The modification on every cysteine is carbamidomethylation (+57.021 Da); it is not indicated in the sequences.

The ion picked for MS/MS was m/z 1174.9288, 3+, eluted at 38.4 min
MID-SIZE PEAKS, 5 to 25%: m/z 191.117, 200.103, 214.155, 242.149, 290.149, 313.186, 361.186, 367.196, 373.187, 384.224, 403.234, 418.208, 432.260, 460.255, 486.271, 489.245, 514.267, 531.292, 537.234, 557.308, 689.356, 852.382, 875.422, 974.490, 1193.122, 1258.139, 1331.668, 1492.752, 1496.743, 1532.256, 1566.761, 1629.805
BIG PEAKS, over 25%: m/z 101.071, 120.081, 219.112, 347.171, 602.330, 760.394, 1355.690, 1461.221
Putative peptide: FAQIAAPYFESVEVVELHHPNK[+42.0106]VDAPSGTATR
Reliability: 0.90
Other possibilities: none in contention
Chemical formula: C159H240N42O49
Monoisotopic mass: 3521.7579 Da
Matched intensity: 79%
Precursor neutral mass: 3521.765 Da
Residues the ladder does not order: F1-A2, P7-L17, P20-K22, P26-R32
Assigned peaks: y7 689.356, y8 760.394, y9 875.422, y10 974.490, y13 1355.690, y14 1492.752, y15 1629.805, y26²⁺ 1461.221, y27²⁺ 1496.743, y28²⁺ 1532.256, b2 219.112, b3 347.171, b4 460.255, b5 531.292, b6 602.330, b5-NH3 514.267, a2 191.117, a4 432.260, internal AQ 200.103, internal QI-CO 214.155, internal QI 242.149, internal AQI 313.186, internal NK[+42.0106]V 384.224, internal PYFE 537.234, imm(Q) 101.071, imm(F) 120.081

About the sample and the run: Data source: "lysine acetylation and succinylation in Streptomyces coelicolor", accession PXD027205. The sample is from Streptomyces coelicolor. Recorded for this sample: strain: M145; material: mycelium cells; medium: TSB with 50 mM glucose; time: log phase, 2 days. Proteins were subjected to digestion with trypsin. The measurements used Q Exactive HF-X as the mass spectrometer and HCD for fragmentation.